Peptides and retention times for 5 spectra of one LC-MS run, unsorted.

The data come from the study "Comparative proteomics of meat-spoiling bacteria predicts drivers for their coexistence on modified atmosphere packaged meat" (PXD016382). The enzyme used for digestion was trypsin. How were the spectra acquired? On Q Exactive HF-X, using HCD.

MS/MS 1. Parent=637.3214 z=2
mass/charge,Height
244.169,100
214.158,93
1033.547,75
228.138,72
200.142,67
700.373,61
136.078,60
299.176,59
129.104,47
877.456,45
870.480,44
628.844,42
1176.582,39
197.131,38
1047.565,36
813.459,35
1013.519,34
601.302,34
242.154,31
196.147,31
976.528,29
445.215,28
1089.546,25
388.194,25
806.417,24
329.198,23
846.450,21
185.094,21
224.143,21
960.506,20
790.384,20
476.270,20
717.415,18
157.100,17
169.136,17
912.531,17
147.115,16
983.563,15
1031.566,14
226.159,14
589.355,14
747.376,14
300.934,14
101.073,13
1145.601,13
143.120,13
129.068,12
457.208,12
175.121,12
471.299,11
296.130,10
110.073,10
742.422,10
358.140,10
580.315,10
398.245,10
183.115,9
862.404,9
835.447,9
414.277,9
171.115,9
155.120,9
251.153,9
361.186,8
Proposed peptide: PSENEQLFGPR (99%)
Labelled peaks:
mz,ion
101.07,imm Q
157.10,a2
175.12,y1
185.09,b2
296.13,b3-H2O
329.20,y3
476.27,y4
589.36,y5
717.42,y6
846.45,y7
960.51,y8
1089.55,y9
1176.58,y10
Retention time: 39.6 min

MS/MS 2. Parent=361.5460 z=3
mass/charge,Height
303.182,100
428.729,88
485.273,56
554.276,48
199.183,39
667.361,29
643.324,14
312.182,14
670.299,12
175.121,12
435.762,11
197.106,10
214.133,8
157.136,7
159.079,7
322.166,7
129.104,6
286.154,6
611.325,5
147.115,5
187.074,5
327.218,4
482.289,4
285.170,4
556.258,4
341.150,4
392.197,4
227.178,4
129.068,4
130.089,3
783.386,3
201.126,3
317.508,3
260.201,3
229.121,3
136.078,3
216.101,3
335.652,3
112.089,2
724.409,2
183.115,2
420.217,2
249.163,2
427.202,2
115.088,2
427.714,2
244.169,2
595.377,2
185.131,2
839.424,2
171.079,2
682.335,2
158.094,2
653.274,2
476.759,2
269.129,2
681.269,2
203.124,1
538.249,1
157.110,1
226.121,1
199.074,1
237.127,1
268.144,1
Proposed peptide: LIGRPQDQR (99%)
Labelled peaks:
mz,ion
112.09,imm R-NH3
157.11,y1-H2O
158.09,y1-NH3
175.12,y1
199.18,a2
214.13,internal GR
226.12,internal PQ
227.18,b2
285.17,y2-H2O
286.15,y2-NH3
303.18,y2
322.17,y5²⁺
327.22,internal IGR
341.15,internal PQD
420.22,y7-NH3²⁺
428.73,y7²⁺
476.76,y8-NH3²⁺
485.27,y8²⁺
643.32,y5
839.42,y7-NH3
Retention time: 28.0 min

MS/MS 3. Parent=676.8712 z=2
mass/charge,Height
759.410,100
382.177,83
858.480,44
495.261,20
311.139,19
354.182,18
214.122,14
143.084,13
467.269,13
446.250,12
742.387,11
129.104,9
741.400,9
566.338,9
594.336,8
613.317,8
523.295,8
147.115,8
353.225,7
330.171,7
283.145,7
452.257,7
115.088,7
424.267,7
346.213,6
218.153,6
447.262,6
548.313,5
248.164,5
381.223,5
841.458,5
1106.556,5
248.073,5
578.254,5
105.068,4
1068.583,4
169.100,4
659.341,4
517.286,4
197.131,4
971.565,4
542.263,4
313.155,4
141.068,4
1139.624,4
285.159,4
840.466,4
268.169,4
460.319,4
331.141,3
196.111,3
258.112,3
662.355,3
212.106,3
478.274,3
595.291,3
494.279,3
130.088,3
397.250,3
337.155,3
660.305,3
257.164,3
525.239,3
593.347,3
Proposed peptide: AAAAN[-17.0265]IVPNTTGAAK (90%)
Labelled peaks:
mz,ion
115.09,a2
129.10,y1-H2O
130.09,y1-NH3
143.08,b2
147.12,y1
196.11,b3-H2O
197.13,internal VP
212.11,internal PN
214.12,b3
218.15,y2
257.16,a4
285.16,b4
311.14,internal AAAN[-17.0265]
313.16,internal PNT
346.21,y4
354.18,a5
382.18,b5
447.26,y5
467.27,a6
495.26,b6
542.26,internal PNTTGA
548.31,y6
566.34,a7
594.34,b7
662.36,y7
741.40,y8-H2O
742.39,y8-NH3
759.41,y8
840.47,y9-H2O
841.46,y9-NH3
858.48,y9
971.57,y10
1068.58,y11
1139.62,y12
Retention time: 34.7 min

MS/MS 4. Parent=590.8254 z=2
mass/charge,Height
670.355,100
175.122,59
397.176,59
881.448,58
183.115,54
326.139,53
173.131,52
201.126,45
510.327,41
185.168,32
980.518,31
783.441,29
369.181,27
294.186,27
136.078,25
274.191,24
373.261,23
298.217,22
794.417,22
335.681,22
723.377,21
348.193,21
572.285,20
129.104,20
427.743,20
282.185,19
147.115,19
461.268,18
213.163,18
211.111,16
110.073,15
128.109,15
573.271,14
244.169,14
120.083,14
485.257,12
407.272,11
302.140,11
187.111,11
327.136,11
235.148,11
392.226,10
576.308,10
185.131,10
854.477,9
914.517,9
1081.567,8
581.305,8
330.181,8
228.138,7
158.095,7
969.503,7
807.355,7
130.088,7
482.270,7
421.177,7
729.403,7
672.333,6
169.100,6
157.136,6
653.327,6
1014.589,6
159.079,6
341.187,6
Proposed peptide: VTVSAFDINSK (99%)
Labelled peaks:
mz,ion
120.08,imm F
129.10,y1-H2O
130.09,y1-NH3
147.12,y1
173.13,a2
183.12,b2-H2O
201.13,b2
282.19,b3-H2O
330.18,y3-H2O
348.19,y3
421.18,internal SAFD
576.31,y5
723.38,y6
794.42,y7
881.45,y8
980.52,y9
1081.57,y10
Retention time: 44.3 min

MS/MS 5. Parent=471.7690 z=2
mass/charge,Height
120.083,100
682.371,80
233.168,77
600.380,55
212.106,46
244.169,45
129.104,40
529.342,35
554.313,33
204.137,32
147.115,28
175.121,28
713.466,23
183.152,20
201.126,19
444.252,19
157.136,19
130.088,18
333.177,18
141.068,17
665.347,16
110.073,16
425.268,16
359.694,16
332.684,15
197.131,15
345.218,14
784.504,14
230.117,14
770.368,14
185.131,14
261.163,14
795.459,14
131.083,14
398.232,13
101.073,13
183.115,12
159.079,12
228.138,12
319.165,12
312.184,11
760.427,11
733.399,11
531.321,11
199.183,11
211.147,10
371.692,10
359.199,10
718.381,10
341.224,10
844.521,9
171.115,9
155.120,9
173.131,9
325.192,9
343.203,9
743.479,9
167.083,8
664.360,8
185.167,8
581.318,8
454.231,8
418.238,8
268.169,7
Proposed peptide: FLQELHR (99%)
Labelled peaks:
mz,ion
101.07,imm Q
110.07,imm H
120.08,imm F
175.12,y1
233.17,a2
261.16,b2
312.18,y2
332.68,y5-H2O²⁺
333.18,y5-NH3²⁺
398.23,y6²⁺
425.27,y3
554.31,y4
664.36,y5-H2O
665.35,y5-NH3
682.37,y5
795.46,y6
Retention time: 42.3 min